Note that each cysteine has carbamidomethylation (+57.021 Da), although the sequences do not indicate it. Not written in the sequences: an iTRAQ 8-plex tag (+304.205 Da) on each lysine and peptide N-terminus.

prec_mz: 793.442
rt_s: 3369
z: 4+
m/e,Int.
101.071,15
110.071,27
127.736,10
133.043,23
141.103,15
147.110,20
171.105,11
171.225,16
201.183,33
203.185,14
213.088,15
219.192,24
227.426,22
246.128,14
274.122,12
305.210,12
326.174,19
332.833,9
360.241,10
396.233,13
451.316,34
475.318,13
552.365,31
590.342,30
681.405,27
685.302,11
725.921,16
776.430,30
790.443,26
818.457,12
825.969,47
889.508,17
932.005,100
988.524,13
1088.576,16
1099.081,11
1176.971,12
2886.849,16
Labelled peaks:
| m/z | ion |
|---|---|
| 101.07 | imm(Q) |
| 133.04 | imm(C(cam)) |
| 213.09 | PD internal |
| 246.13 | LC-CO internal |
| 274.12 | LC internal |
| 305.21 | whole tag |
| 396.23 | y4-H2O²⁺ |
| 451.32 | y1 |
| 475.32 | b2 |
| 552.37 | y2 |
| 590.34 | b3 |
| 681.41 | y3 |
| 725.92 | b7²⁺ |
| 776.43 | b4 |
| 790.44 | b8²⁺ |
| 825.97 | b9²⁺ |
| 889.51 | b5 |
| 932.01 | b11²⁺ |
Likeliest peptide: GLDWIKEEAPDILCLQETK
Confidence: 99%
Mods: only the fixed ones
Chemical formula: C121[13C]21H232N33[15N]3O42S
Monoisotopic mass: 3169.7461 Da
Explained intensity: 60%
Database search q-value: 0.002
Source protein: DNA repair nuclease/redox regulator APEX1 (APEX1, A0A452DU30)
Protein positions: 80-98
Residues the ladder does not order: G1-L2, K6-E7, P10-D11, I12-Q16

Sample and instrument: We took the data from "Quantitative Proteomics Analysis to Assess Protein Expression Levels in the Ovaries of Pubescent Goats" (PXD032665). The material is from Capra hircus. Sample conditions: strain: Anhui white goat; material: ovary; itraq mix: prepubertal and pubertal ovaries. Proteins were cut into peptides with trypsin. The peptides were measured on Q Exactive HF.